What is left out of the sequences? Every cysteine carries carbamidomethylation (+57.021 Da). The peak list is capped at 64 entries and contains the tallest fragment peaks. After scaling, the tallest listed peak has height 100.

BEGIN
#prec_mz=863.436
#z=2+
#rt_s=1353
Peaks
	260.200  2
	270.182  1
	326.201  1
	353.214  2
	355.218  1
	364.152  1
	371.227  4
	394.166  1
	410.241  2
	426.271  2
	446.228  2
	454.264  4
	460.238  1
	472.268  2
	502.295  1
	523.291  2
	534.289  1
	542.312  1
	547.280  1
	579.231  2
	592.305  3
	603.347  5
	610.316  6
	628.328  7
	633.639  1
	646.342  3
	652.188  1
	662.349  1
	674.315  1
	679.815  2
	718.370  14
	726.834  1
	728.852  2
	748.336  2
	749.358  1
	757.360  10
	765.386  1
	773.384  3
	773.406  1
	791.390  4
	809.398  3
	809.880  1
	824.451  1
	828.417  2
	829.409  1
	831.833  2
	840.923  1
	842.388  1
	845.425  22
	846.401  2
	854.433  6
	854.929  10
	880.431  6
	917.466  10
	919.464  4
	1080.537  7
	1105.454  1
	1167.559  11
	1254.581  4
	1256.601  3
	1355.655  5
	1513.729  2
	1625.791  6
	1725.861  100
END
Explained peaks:
y2 260.200
y4 502.295
y5 603.347
y6 718.370
y8 917.466
y9 1080.537
y10 1167.559
y11 1254.581
y12 1355.655
y13(2+) 728.852
y14 1513.729
y14(2+) 757.360
b3 270.182
b4 371.227
b5 472.268
b7 646.342
b8 809.398
b9 880.431
y7-H2O 828.417
y7-NH3 829.409
b4-H2O 353.214
b5-H2O 454.264
b7-H2O 628.328
b8-H2O 791.390
p-H2O(2+) 854.433
p-NH3(2+) 854.929
p 1725.861
Peptide: VIGTTSSYAQDTNQLK, almost certain, 99%
Bond coverage: 12 of 15
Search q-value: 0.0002

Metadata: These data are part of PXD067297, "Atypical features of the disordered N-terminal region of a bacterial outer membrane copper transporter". The biological source of the sample is Caulobacter vibrioides NA1000. Experimental condition: strain: NA1000; medium: PYE. Protease used: trypsin. Measurements were performed with timsTOF Pro as the instrument.